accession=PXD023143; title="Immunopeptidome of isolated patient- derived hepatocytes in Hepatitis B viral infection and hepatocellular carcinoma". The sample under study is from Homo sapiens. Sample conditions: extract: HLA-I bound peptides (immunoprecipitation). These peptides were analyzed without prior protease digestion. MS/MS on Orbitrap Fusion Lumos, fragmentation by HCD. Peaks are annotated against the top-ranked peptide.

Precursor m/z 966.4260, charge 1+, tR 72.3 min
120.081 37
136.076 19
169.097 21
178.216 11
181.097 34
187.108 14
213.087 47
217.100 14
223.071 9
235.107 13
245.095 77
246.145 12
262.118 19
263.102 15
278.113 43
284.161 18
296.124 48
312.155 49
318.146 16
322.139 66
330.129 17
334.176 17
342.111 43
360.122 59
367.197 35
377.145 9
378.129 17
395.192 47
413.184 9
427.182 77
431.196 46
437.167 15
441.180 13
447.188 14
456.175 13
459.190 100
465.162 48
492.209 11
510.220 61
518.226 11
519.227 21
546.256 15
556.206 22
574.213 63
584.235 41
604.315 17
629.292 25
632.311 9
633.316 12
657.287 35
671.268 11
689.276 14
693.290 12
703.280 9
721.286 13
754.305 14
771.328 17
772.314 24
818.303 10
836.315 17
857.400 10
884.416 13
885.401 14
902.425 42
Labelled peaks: y2 +NL 246.145 | b2 +M(ox)P 245.095 | b3 +D 360.122 | b4 +V 459.190 | b5 +D 574.213 | b6 +F 721.286 | b2-CH4SO 181.097 | b3-CH4SO 296.124 | b4-CH4SO 395.192 | b4-H2O 441.180 | b5-CH4SO 510.220 | b5-H2O 556.206 | b6-CH4SO 657.287 | b6-H2O 703.280 | b7-CH4SO 771.328 | b7-NH3 818.303 | a2 217.100 | a4 431.196 | a6 693.290 | precursor-CH4SO 902.425 | internal-PDV 312.155 | internal-DVD 330.129 | internal-DFN 377.145 | internal-PDVD 427.182 | immonium F 120.081
Likeliest peptide: M(ox)PDVDFNL
Estimated confidence: confident, 99%
PTMs: oxidation on M1 | Elemental formula: C42H63N9O15S | Monoisotopic mass: 965.4164 Da | Precursor error: +2.4 ppm | Share of listed intensity explained: 54% | Protein match: Neuroblast differentiation-associated protein AHNAK (AHNAK, Q09666) | Position in protein: 2314-2321 | Observed mass: 965.419 Da | Order not shown by the fragments: M1-P2, N7-L8